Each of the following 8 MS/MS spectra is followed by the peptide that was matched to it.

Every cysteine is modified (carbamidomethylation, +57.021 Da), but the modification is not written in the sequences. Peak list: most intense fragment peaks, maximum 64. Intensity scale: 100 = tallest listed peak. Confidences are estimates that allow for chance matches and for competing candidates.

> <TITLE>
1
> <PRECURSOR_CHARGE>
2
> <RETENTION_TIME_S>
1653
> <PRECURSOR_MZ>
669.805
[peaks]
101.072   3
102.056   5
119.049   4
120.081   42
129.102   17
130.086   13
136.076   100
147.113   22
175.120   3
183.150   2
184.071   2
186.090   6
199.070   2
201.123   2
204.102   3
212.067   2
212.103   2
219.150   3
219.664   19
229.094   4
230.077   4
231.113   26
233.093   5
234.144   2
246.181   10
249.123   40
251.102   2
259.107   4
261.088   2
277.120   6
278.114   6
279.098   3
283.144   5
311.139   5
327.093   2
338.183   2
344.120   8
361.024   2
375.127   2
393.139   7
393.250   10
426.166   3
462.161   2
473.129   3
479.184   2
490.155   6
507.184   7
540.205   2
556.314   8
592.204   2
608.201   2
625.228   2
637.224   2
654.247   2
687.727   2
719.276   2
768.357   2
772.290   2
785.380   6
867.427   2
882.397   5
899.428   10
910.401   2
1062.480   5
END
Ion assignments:
m/z 147.11: y1 +K
m/z 246.18: y2 +V
m/z 393.25: y3 +F
m/z 556.31: y4 +Y
m/z 785.38: y6 +ND
m/z 899.43: y7 +N
m/z 1062.48: y8 +Y
m/z 277.12: b2 +EF
m/z 129.10: y1-H2O
m/z 130.09: y1-NH3
m/z 768.36: y6-NH3
m/z 882.40: y7-NH3
m/z 259.11: b2-H2O
m/z 102.06: a1
m/z 249.12: a2
m/z 229.09: int(NN)
m/z 230.08: int(ND)
m/z 251.10: int(DY-CO)
m/z 278.11: int(YN)
m/z 279.10: int(DY)
m/z 283.14: int(FY-CO)
m/z 311.14: int(FY)
m/z 344.12: int(NND)
m/z 393.14: int(NDY)
m/z 426.17: int(DYF)
m/z 507.18: int(YNND)
m/z 540.21: int(NDYF)
m/z 120.08: imm F
m/z 136.08: imm Y
Ranked matches:
* EFYNNDYFVK (firm, 99%)
PTMs: none; Protein: F-box protein DAS1 (DAS1, P47005); Stretches of unproven order: E1-F2, N5-D6

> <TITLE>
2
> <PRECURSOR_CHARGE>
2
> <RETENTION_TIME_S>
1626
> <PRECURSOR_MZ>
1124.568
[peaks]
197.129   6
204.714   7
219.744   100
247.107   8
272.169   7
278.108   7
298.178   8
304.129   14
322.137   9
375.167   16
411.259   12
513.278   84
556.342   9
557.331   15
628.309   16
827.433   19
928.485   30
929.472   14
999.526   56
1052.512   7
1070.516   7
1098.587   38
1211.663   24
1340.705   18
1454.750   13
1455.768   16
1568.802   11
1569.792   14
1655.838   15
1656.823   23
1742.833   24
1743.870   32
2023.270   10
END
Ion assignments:
m/z 272.17: y2 +PR
m/z 513.28: y5 +GPS
m/z 827.43: y8 +SLN
m/z 928.49: y9 +T
m/z 999.53: y10 +A
m/z 1098.59: y11 +V
m/z 1211.66: y12 +L
m/z 1340.71: y13 +E
m/z 1454.75: y14 +N
m/z 1568.80: y15 +N
m/z 1655.84: y16 +S
m/z 1742.83: y17 +S
m/z 304.13: int(GYT-H2O)
m/z 322.14: int(GYT)
m/z 1569.79: y15 isotope
Ranked matches:
* LGYTASSNNELVATSLNGPSPR (firm, 99%)
PTMs: none; Protein: SCF-associated factor 1 (SAF1, P38352); Stretches of unproven order: L1-A5, S15-N17, G18-S20, P21-R22

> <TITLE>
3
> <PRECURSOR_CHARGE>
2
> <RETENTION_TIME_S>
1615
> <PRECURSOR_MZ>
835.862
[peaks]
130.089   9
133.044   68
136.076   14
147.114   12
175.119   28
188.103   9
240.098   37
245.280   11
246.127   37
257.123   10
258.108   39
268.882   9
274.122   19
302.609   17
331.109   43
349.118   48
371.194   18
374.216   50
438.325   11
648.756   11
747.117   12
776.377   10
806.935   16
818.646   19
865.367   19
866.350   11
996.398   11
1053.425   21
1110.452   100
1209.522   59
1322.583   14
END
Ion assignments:
m/z 175.12: y1 +R
m/z 374.22: y3 +QA
m/z 865.37: y7
m/z 996.40: y8 +M
m/z 1053.43: y9 +G
m/z 1110.45: y10 +G
m/z 1209.52: y11 +V
m/z 1322.58: y12 +I
m/z 349.12: b3 +STC
m/z 331.11: b3-H2O
m/z 246.13: int(CI-CO)
m/z 274.12: int(CI)
m/z 133.04: imm C(cam)
Ranked matches:
* STCIVGGMNMMDQAR (firm, 99%)
PTMs: only the fixed ones; Protein: ATP-dependent rRNA helicase RRP3 (RRP3, P38712); Stretches of unproven order: S1-C3, N9-D12, Q13-A14

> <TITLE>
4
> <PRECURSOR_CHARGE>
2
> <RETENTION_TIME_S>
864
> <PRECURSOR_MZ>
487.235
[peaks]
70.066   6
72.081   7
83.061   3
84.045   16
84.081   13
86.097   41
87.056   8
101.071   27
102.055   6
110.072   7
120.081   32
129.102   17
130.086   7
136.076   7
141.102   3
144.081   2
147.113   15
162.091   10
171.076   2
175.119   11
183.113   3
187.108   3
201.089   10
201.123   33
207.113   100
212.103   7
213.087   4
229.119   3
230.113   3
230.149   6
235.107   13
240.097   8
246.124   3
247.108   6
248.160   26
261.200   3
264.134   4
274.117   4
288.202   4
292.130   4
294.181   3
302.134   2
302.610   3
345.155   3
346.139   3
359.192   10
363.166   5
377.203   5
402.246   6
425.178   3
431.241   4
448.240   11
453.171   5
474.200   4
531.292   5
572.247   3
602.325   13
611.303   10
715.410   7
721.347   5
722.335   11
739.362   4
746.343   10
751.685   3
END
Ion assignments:
m/z 147.11: y1 +K
m/z 248.16: y2 +T
m/z 377.20: y3 +E
m/z 448.24: y4 +A
m/z 611.30: y5 +Y
m/z 739.36: y6 +Q
m/z 235.11: b2 +SF
m/z 363.17: b3 +Q
m/z 129.10: y1-H2O
m/z 130.09: y1-NH3
m/z 230.15: y2-H2O
m/z 359.19: y3-H2O
m/z 721.35: y6-H2O
m/z 722.34: y6-NH3
m/z 345.16: b3-H2O
m/z 346.14: b3-NH3
m/z 207.11: a2
m/z 201.09: int(AE)
m/z 264.13: int(QY-CO)
m/z 292.13: int(QY)
m/z 302.13: int(AET)
m/z 84.05: imm E-H2O
m/z 84.08: imm K-NH3
m/z 101.07: imm Q
m/z 102.06: imm E
m/z 120.08: imm F
m/z 136.08: imm Y
Ranked matches:
* SFQYAETK (firm, 99%)
PTMs: none; Protein: Aromatic amino acid aminotransferase 2 (ARO9, P38840); Stretches of unproven order: S1-F2

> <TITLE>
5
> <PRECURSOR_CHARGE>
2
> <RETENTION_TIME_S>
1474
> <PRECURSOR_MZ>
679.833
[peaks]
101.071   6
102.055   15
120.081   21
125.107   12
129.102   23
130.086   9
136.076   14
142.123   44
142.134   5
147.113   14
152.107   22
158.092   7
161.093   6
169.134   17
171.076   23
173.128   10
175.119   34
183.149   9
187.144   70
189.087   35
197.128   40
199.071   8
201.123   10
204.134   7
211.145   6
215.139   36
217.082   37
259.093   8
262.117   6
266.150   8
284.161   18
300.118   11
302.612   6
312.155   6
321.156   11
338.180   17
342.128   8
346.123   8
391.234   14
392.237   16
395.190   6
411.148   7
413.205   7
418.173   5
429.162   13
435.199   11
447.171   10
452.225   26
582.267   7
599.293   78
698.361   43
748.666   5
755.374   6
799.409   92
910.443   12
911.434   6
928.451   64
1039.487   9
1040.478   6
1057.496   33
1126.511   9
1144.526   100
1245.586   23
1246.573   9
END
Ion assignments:
m/z 175.12: y1 +R
m/z 338.18: y2 +Y
m/z 452.23: y3 +N
m/z 599.29: y4 +F
m/z 698.36: y5 +V
m/z 799.41: y6 +T
m/z 928.45: y7 +E
m/z 1057.50: y8 +E
m/z 1144.53: y9 +S
m/z 215.14: b2 +LT
m/z 158.09: y1-NH3
m/z 321.16: y2-NH3
m/z 435.20: y3-NH3
m/z 582.27: y4-NH3
m/z 910.44: y7-H2O
m/z 1039.49: y8-H2O
m/z 1126.51: y9-H2O
m/z 197.13: b2-H2O
m/z 284.16: b3-H2O
m/z 413.21: b4-H2O
m/z 187.14: a2
m/z 161.09: int(TS-CO)
m/z 171.08: int(TS-H2O)
m/z 173.13: int(TV-CO)
m/z 189.09: int(TS)
m/z 199.07: int(SE-H2O)
m/z 201.12: int(TV)
m/z 217.08: int(SE)
m/z 259.09: int(EE)
m/z 262.12: int(FN)
m/z 346.12: int(SEE)
m/z 447.17: int(TSEE)
m/z 102.06: imm E
m/z 120.08: imm F
m/z 136.08: imm Y
Ranked matches:
* LTSEETVFNYR (firm, 99%)
PTMs: none; Protein: SCF E3 ubiquitin ligase complex F-box protein GRR1 (GRR1, P24814); Stretches of unproven order: L1-T2

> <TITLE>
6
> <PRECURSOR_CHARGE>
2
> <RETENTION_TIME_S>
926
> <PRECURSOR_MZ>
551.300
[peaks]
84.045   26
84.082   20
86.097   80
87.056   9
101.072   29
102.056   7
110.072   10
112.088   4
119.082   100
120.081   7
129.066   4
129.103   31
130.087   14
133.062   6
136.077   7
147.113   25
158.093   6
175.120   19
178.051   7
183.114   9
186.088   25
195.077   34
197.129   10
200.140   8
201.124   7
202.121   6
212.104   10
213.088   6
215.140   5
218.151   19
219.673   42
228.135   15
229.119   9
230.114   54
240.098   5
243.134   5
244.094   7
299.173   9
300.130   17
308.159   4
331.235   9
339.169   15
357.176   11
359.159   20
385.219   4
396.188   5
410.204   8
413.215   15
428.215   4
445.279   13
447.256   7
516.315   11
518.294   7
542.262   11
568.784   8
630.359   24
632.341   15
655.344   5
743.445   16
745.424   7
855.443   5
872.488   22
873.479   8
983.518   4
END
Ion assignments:
m/z 147.11: y1 +K
m/z 218.15: y2 +A
m/z 331.24: y3 +I
m/z 445.28: y4 +N
m/z 516.32: y5 +A
m/z 630.36: y6 +N
m/z 743.45: y7 +I
m/z 872.49: y8 +E
m/z 230.11: b2 +TQ
m/z 359.16: b3 +E
m/z 129.10: y1-H2O
m/z 130.09: y1-NH3
m/z 200.14: y2-H2O
m/z 201.12: y2-NH3
m/z 983.52: y9-NH3
m/z 212.10: b2-H2O
m/z 213.09: b2-NH3
m/z 202.12: a2
m/z 299.17: int(INA)
m/z 300.13: int(NAN)
m/z 339.17: int(EIN-H2O)
m/z 357.18: int(EIN)
m/z 413.22: int(INAN)
m/z 428.22: int(EINA)
m/z 84.05: imm E-H2O
m/z 84.08: imm K-NH3
m/z 86.10: imm L/I
m/z 87.06: imm N
m/z 101.07: imm Q
m/z 102.06: imm E
Ranked matches:
* TQEINANIAK (firm, 99%)
PTMs: none; Protein: F-box protein MET30 (MET30, P39014); Stretches of unproven order: T1-Q2

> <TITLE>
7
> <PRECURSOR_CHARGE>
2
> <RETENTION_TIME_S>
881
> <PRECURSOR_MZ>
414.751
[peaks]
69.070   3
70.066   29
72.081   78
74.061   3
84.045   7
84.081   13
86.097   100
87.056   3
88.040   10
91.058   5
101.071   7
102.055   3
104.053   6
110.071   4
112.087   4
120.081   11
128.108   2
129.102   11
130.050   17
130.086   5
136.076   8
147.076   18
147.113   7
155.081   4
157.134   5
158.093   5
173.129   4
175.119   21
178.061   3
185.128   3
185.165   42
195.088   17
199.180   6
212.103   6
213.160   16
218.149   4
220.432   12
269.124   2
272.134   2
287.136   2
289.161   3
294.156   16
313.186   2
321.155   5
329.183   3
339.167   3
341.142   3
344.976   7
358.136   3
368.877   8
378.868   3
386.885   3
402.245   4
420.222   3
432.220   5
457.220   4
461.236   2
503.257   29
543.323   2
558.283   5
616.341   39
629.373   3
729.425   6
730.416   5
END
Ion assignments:
m/z 175.12: y1 +R
m/z 432.22: y3 +QE
m/z 503.26: y4 +A
m/z 616.34: y5 +I
m/z 729.43: y6 +L
m/z 213.16: b2 +VL
m/z 158.09: y1-NH3
m/z 287.14: y2-NH3
m/z 185.17: a2
m/z 157.13: int(IA-CO)
m/z 185.13: int(IA)
m/z 313.19: int(IAQ)
m/z 72.08: imm V
m/z 84.05: imm E-H2O
m/z 86.10: imm L/I
m/z 101.07: imm Q
m/z 102.06: imm E
m/z 112.09: imm R-NH3
Ranked matches:
* VLIAQER (firm, 99%)
PTMs: none; Protein: DNA-directed RNA polymerase II subunit RPB2 (RPB2, P08518); Stretches of unproven order: Q5-E6

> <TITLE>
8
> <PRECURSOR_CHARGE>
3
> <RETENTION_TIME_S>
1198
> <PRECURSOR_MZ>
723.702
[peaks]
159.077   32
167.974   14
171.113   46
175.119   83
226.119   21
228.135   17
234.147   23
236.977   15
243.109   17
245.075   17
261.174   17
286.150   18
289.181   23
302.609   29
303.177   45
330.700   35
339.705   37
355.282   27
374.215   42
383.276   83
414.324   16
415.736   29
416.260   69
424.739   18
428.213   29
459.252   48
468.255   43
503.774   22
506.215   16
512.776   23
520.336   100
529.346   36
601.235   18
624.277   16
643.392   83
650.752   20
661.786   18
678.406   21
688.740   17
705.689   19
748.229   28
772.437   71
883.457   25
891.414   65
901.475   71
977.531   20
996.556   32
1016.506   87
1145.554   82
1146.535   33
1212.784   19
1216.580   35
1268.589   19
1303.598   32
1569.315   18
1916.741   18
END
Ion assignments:
m/z 175.12: y1 +R
m/z 303.18: y2 +Q
m/z 416.26: y3 +I
m/z 529.35: y4 +I
m/z 643.39: y5 +N
m/z 772.44: y6 +E
m/z 901.48: y7 +E
m/z 1016.51: y8 +D
m/z 1145.55: y9 +E
m/z 1216.58: y10 +A
m/z 1303.60: y11 +S
m/z 383.28: b3 +RLI
m/z 520.34: b4 +H
m/z 289.18: b5++ +G
m/z 678.41: b6 +T
m/z 339.71: b6++
m/z 512.78: b10++
m/z 286.15: y2-NH3
m/z 883.46: y7-H2O
m/z 330.70: b6-H2O++
m/z 374.22: b7-H2O++
m/z 424.74: b8-H2O++
m/z 468.26: b9-H2O++
m/z 503.77: b10-H2O++
m/z 355.28: a3
m/z 159.08: int(GT)
m/z 228.14: int(NI)
m/z 245.08: int(ED)
Ranked matches:
* RLIHGTSTSAEDEENIIQR (firm, 99%)
PTMs: none; Protein: Cell division control protein 53 (CDC53, Q12018); Stretches of unproven order: R1-I3, S7-T8

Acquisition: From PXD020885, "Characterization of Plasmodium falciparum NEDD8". Derived from Saccharomyces cerevisiae. Enzyme: trypsin. MS/MS on Q Exactive HF, fragmentation by HCD.